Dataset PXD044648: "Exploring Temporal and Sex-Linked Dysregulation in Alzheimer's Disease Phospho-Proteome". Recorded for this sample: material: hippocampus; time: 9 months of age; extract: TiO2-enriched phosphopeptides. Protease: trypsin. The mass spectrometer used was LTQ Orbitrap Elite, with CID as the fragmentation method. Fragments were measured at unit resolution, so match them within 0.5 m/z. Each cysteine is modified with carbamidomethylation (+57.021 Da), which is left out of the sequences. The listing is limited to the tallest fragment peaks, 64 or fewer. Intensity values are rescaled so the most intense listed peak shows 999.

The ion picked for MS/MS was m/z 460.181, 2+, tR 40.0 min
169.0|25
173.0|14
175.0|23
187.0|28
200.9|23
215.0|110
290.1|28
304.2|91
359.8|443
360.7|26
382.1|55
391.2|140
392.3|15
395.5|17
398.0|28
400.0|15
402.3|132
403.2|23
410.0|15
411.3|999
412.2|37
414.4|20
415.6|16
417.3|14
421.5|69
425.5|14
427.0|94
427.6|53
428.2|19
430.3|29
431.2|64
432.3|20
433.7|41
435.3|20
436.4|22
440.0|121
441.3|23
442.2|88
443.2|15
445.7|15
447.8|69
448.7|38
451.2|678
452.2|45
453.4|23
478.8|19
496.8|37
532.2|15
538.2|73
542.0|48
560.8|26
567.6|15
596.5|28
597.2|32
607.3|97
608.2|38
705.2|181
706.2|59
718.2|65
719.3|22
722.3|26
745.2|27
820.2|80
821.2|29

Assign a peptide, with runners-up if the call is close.
VDS[Phospho]FTDR, 99%

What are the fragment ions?
175.0 y(1); 187.0 a(2); 215.0 b(2); 290.1 y(2); 304.2 y(5)-H3PO4 2+; 382.1 b(3); 391.2 y(3); 392.3 y(3) isotope; 411.3 p-H3PO4 2+; 431.2 b(4)-H3PO4; 432.3 b(4)-H3PO4 isotope; 451.2 p-H2O 2+; 532.2 b(5)-H3PO4; 538.2 y(4); 607.3 y(5)-H3PO4; 608.2 y(5)-H3PO4 isotope; 705.2 y(5); 706.2 y(5) isotope; 722.3 y(6)-H3PO4; 745.2 b(6); 820.2 y(6); 821.2 y(6) isotope